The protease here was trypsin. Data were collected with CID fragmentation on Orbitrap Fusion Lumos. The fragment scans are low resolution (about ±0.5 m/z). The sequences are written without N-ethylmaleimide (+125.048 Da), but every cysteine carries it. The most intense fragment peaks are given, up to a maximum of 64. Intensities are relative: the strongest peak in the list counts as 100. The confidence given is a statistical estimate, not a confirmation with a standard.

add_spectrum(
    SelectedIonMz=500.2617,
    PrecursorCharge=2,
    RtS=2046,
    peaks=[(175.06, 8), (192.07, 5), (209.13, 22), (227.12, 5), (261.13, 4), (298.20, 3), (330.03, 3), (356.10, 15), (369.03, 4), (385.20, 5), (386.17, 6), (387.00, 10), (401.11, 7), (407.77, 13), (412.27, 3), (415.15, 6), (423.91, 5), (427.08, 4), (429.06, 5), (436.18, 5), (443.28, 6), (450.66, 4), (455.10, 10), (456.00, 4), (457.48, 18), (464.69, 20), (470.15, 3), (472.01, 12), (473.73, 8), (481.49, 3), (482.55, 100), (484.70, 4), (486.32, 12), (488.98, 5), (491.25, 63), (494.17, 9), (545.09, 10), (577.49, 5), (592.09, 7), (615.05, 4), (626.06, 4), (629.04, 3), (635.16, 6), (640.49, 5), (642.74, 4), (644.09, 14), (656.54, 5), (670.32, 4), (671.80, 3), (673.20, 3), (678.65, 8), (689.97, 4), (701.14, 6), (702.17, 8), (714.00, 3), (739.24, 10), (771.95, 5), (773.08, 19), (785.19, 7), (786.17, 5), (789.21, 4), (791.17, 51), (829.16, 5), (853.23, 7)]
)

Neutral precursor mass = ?
998.509 Da, where the mass equals 2 times (m/z − 1.00728).

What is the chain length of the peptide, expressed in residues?
8 amino acid residues.

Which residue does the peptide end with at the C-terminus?
K, lysine.

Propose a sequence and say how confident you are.
  AHFVHFNK [99%]

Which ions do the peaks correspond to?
[(209.13, "b2"), (261.13, "y2"), (356.10, "b3"), (455.10, "b4"), (456.00, "b4+i"), (464.69, "y7^2"), (491.25, "precursor-H2O^2"), (545.09, "y4"), (592.09, "b5"), (644.09, "y5"), (739.24, "b6"), (791.17, "y6"), (853.23, "b7")]

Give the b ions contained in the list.
b2, b3, b4, b5, b6 and b7.

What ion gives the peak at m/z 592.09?
m/z 592.09 = b5; the first 5 residues (AHFVH), charge 1+.

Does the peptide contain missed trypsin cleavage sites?
Missed cleavages: none.

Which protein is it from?
Carbonic anhydrase 6 (Ca6, P18761), residues 136 to 143; the same sequence is also encoded elsewhere (other genes: 1).